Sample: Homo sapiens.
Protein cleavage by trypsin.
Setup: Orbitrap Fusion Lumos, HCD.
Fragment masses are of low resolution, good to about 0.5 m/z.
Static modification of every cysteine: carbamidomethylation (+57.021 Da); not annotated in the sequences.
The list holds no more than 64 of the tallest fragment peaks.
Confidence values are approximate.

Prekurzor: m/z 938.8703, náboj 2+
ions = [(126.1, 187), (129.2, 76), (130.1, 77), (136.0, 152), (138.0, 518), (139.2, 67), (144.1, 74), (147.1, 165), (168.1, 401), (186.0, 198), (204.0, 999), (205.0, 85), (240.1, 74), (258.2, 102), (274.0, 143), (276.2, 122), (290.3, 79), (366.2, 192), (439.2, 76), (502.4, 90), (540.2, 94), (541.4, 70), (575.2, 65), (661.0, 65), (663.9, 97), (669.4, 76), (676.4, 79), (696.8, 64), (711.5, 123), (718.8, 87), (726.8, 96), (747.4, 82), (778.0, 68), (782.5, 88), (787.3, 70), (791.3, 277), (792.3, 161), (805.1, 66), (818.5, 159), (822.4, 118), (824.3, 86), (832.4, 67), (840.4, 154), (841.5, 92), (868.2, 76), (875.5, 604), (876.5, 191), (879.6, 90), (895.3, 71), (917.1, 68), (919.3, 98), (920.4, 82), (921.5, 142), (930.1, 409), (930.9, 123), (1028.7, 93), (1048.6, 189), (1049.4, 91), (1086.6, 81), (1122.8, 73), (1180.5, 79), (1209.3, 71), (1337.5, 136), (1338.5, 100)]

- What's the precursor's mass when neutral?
  The m/z less the proton mass (1.00728), all multiplied by 2, is 1875.726 Da.

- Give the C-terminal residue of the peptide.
  The residue is lysine (K).

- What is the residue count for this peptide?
  14 residues in total.

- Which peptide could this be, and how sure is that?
  RECETDQECETYEK 99%

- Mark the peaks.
  130.1 = y1-NH3, 136.0 = imm Y, 147.1 = y1, 258.2 = a2, 276.2 = y2, 439.2 = y3, 540.2 = y4, 575.2 = b4, 669.4 = y5, 676.4 = b5, 787.3 = y12-H2O++, 791.3 = b6, 792.3 = b6 isotope, 919.3 = b7, 930.1 = prec-H2O++, 1048.6 = b8, 1049.4 = b8 isotope, 1086.6 = y8, 1180.5 = a9, 1337.5 = b10, 1338.5 = b10 isotope

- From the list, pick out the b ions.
  b4, b5, b6, b7, b8 and b10.